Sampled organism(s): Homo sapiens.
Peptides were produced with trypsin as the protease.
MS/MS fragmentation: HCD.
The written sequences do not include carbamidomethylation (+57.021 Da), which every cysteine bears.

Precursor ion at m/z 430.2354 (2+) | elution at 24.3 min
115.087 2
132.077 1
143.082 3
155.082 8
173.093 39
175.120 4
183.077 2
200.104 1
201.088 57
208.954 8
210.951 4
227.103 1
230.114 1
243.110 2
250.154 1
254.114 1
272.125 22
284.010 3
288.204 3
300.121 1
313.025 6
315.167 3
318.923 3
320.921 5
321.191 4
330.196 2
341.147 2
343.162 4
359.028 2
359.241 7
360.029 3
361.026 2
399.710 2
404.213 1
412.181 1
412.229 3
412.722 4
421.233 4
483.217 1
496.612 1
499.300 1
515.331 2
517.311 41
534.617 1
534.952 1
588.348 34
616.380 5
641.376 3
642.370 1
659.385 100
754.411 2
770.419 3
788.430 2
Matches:
1. AQ(deam)AASAALR (99%)
Elemental formula: C35H62N12O13; Monoisotopic mass: 858.4559 Da; Intensity explained: 82%; Protein: Sodium- and chloride-dependent glycine transporter 2 (SLC6A5, Q9Y345); Position in protein: 87-95; Species: Homo sapiens; Neutral mass: 858.456 Da
Peak annotations: 175.120 is y1 +R, 288.204 is y2 +L, 359.241 is y3 +A, 517.311 is y5 +SA, 588.348 is y6 +A, 659.385 is y7 +A, 330.196 is y7++, 788.430 is y8 +Q(deam), 201.088 is b2 +AQ(deam), 272.125 is b3 +A, 343.162 is b4 +A, 499.300 is y5-H2O, 250.154 is y5-H2O++, 641.376 is y7-H2O, 321.191 is y7-H2O++, 770.419 is y8-H2O, 183.077 is b2-H2O, 254.114 is b3-H2O, 412.181 is b5-H2O, 483.217 is b6-H2O, 173.093 is a2, 315.167 is a4, 421.233 is parent-H2O++, 115.087 is int(AA-CO), 143.082 is int(AA), 230.114 is int(AAS)